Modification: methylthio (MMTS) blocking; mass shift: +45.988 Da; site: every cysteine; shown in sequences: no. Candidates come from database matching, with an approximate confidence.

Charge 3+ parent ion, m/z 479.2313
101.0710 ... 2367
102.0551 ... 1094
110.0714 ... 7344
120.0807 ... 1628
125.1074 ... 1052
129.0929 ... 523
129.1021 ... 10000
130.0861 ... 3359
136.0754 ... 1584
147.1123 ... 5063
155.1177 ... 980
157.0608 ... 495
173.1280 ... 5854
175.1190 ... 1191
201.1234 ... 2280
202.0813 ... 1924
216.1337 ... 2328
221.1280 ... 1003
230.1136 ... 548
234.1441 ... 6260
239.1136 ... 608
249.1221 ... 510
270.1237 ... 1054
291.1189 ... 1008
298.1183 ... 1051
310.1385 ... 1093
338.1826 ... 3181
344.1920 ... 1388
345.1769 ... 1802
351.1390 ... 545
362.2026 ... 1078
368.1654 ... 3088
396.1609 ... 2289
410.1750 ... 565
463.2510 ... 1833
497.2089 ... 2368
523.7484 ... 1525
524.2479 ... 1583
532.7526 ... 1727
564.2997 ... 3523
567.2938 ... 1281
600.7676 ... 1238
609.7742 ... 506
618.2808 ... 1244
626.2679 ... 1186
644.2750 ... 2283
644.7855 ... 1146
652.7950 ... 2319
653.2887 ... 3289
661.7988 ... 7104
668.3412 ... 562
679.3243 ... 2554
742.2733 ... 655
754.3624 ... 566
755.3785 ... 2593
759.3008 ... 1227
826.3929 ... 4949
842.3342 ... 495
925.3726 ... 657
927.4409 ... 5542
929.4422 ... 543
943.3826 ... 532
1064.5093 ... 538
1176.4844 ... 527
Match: LSGNHTFDTTQSK (99%)
Formula: C60H94N18O23; Theoretical neutral mass: 1434.6739 Da; Mass error: -1.3 ppm; Intensity explained: 71%; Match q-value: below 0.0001; Protein match: Hexokinase-1 (HXK1, P04806); Location: 99-111; Species: Saccharomyces cerevisiae; Precursor neutral mass: 1434.672 Da; Order not fixed by the main ion series: G3-N4
Peaks accounted for: Q immonium 101.07 | H immonium 110.07 | F immonium 120.08 | y1-H2O 129.10 | y1-NH3 130.09 | y1 147.11 | a2 173.13 | b2 201.12 | y2-H2O 216.13 | int TF-CO 221.13 | int TQ 230.11 | y2 234.14 | int HT 239.11 | int TF 249.12 | y3-H2O 344.19 | y3-NH3 345.18 | y3 362.20 | int SGNH 396.16 | int GNHT 410.18 | y4 463.25 | y9-H2O^2 523.75 | y9-H2O^2 isotope 524.25 | y9^2 532.75 | y5 564.30 | y11-NH3^2 609.77 | y11^2 618.28 | y12-H2O^2 652.80 | y12-NH3^2 653.29 | y12^2 661.80 | y6 679.32 | y7 826.39 | y8 927.44

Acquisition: Derived from Saccharomyces cerevisiae. Recorded for this sample: material: whole cell lysate, affinity pulldown eluate; medium: YPD; time: mid-exponential phase. Peptides were produced with trypsin as the protease. Data were collected on Q Exactive.